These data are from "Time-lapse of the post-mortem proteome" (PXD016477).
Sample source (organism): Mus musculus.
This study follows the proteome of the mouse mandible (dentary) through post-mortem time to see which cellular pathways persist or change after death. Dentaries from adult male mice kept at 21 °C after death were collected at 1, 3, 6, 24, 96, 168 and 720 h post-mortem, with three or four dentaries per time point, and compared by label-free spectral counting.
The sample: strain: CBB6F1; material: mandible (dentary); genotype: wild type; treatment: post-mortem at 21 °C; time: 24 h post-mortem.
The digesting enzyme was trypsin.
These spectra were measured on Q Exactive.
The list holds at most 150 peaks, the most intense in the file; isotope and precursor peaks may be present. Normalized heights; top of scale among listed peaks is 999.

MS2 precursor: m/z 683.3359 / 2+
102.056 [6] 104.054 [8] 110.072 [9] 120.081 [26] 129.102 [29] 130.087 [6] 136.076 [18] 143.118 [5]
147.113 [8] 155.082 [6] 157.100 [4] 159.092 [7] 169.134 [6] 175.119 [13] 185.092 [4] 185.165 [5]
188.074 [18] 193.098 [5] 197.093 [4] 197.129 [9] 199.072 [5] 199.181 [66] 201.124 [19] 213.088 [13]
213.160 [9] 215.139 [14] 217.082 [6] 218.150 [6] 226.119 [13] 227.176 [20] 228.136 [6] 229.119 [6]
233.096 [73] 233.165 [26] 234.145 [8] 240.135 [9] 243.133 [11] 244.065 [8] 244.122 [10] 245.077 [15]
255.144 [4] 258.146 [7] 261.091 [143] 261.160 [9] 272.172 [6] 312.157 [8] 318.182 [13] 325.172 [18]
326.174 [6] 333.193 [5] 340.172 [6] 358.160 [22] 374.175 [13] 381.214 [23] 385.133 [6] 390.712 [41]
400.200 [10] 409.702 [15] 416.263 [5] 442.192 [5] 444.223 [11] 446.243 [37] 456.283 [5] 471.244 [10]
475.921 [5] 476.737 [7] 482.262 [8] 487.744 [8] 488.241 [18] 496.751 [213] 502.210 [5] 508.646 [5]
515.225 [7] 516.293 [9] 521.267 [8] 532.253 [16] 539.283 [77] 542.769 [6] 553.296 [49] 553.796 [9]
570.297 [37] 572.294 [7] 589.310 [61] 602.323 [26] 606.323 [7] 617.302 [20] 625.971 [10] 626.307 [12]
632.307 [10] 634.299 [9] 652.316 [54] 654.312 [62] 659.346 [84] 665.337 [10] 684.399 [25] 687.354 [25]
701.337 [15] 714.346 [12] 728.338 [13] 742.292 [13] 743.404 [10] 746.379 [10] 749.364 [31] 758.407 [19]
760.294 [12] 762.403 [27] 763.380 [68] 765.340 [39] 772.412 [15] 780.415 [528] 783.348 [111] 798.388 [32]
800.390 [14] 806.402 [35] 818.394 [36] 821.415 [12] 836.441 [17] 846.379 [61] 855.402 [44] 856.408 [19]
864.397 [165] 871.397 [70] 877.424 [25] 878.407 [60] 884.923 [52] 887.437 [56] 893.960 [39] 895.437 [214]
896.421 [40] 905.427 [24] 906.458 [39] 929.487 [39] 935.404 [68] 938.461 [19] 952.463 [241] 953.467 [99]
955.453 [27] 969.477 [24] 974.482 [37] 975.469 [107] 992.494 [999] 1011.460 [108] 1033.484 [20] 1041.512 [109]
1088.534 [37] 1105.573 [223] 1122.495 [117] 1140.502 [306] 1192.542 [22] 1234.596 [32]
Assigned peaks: y1 147.113; y2 333.193; y5 780.415; y5(2+) 390.712; y6 895.437; y7 992.494; y7(2+) 496.751; y8 1105.573; y8(2+) 553.296; b2 261.091; b3 374.175; b7 905.427; b8 1033.484; y1-18 129.102; y1-17 130.087; y3-17 444.223; y5-17 763.380; y6-18 877.424; y6-17 878.407; y7-18 974.482; y7-17 975.469; y7-18(2+) 487.744; y7-17(2+) 488.241; a2 233.096; internal PD-28 185.092; internal PD 213.088; internal EL-28 215.139; internal EL 243.133; internal LPD 326.174; internal RQW 471.244; internal PDYR 532.253; E immonium 102.056; M immonium 104.054; Y immonium 136.076; W immonium 159.092; y8(2+) iso1 553.796
Leading candidate: MELPDYRQWK (99%)
PTMs: none; Molecular formula: C62H92N16O17S; Monoisotopic mass: 1364.6547 Da; Mass error: +1.9 ppm; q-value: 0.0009; Protein's organism: Mus musculus; Residues whose order the peaks leave open: M1-E2, Y6-R7